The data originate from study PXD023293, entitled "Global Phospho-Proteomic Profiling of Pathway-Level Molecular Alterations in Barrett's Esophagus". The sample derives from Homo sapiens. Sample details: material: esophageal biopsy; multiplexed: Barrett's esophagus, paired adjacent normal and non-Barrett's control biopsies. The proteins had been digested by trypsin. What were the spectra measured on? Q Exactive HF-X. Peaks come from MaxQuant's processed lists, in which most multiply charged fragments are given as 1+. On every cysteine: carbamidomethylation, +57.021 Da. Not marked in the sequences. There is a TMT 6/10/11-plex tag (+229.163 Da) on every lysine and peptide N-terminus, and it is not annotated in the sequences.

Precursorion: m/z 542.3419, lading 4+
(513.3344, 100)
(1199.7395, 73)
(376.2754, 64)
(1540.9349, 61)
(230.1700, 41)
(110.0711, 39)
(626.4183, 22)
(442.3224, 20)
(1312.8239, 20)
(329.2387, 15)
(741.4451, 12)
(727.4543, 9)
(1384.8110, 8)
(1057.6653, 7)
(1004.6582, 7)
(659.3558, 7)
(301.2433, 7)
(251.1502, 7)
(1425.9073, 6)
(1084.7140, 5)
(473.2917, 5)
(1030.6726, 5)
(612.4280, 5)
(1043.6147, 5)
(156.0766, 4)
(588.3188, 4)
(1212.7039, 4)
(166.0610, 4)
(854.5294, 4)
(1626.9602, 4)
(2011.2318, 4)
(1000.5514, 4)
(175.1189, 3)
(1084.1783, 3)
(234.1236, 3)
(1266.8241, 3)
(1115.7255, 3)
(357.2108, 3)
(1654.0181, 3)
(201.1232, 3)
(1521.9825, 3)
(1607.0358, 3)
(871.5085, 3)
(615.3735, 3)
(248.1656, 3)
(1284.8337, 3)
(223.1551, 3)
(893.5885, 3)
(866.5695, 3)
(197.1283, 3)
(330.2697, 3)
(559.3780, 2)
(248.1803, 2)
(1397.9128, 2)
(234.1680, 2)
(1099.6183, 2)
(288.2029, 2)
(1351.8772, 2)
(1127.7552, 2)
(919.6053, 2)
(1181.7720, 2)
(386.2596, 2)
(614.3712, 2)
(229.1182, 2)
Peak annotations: 376.28 is y1; 513.33 is y2; 626.42 is y3; 741.45 is y4; 854.53 is y5; 329.24 is b1; 442.32 is b2; 612.43 is b4; 727.45 is b5; 1084.71 is b6; 1199.74 is b7; 1312.82 is b8; 1425.91 is b9; 1540.93 is b10; 1654.02 is b11; 301.24 is a1; 1284.83 is a8; 1397.91 is a9; 201.12 is internal DL-CO; 223.16 is internal LH-CO; 229.12 is internal DL; 251.15 is internal LH; 473.29 is internal DK; 588.32 is internal DKD; 659.36 is internal ADKD; 110.07 is Imm-H; 230.17 is intact tag
Putative IDs:
1. VLVADKDLLDLHK | 0.99
Formula: C91[13C]12H175N20[15N]3O26 | Calculated monoisotopic mass: 2165.3392 Da | Error: -0.3 ppm | Explained intensity: 82% | Cleavages seen: 11 of 12 | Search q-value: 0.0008 | Organism: Homo sapiens | Order not fixed by the main ion series: V3-A4